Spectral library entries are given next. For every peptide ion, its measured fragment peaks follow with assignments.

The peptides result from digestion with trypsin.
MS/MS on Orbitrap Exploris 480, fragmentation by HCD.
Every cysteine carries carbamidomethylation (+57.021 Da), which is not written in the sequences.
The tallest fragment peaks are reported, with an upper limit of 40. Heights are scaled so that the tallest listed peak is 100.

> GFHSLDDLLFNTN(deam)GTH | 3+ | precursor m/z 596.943
110.07	27 (imm. H)
120.08	100 (imm. F)
129.10	23
136.07	20
143.12	6
147.11	9
156.08	33 (y1)
157.13	6
159.09	12
169.13	5
175.12	13
183.11	5 (internal SL-H2O)
183.15	11
185.13	7
185.16	6
187.07	6
199.18	7
201.12	8 (internal SL)
211.14	6
217.13	6
235.11	6
257.12	8 (y2)
262.12	5 (internal FN)
314.14	15 (y3)
324.14	5 (b3-H2O)
342.15	11 (b3)
429.17	18 (y4)
514.30	7
530.22	18 (y5)
627.23	9 (y6-NH3)
644.26	11 (y6)
657.29	8 (b6)
754.30	6
772.32	30 (b7)
791.32	14 (y7)
847.48	12
857.41	7 (a8)
867.39	7 (b8-H2O)
885.40	30 (b8)
998.48	9 (b9)
Probability: 99%